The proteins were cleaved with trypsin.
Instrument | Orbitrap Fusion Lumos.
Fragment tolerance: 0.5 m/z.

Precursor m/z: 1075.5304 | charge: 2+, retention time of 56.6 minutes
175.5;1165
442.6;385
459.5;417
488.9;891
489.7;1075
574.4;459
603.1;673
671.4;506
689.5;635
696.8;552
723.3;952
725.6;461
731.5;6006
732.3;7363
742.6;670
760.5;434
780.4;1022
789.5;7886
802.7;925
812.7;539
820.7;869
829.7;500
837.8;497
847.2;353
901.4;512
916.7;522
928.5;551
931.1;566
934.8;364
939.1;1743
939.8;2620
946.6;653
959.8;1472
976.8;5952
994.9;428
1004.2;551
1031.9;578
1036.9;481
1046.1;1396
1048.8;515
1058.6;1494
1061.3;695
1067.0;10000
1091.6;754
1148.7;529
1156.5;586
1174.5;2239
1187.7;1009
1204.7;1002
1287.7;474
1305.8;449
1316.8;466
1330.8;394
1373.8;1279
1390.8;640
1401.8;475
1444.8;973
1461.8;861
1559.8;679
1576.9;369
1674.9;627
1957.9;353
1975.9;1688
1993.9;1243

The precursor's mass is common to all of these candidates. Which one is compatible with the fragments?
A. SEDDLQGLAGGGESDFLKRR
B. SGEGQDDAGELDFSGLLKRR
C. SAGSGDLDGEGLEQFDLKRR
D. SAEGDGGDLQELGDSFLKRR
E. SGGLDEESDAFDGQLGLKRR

Answer: B
Matched ions (b and y): 6 for A, 20 for B, 10 for C, 11 for D and 6 for E.

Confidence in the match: high
Matched peaks: 1067.0 (parent-H2O(2+)), 732.3 (a8), 731.5 (y13(2+)), 976.8 (y8), 1174.5 (b12), 939.1 (y17(2+)), 1975.9 (b19), 959.8 (y8-NH3), 1373.8 (y12-NH3), 175.5 (y1), 780.4 (y14-H2O(2+) or y14-NH3(2+)), 1187.7 (y10-NH3), 1204.7 (y10), 1444.8 (y13-NH3), 1461.8 (y13), 1091.6 (y9), 1559.8 (y14-NH3), 603.1 (y10(2+)), 742.6 (y6), 946.6 (b10), 1390.8 (y12), 689.5 (b7), 1156.5 (b12-H2O), 928.5 (b10-H2O), 812.7 (y7-NH3), 671.4 (b7-H2O), 829.7 (y7), 1316.8 (y11-NH3), 725.6 (y6-NH3), 574.4 (b6), 760.5 (b8), 459.5 (y3), 1576.9 (y14), 1957.9 (b19-H2O)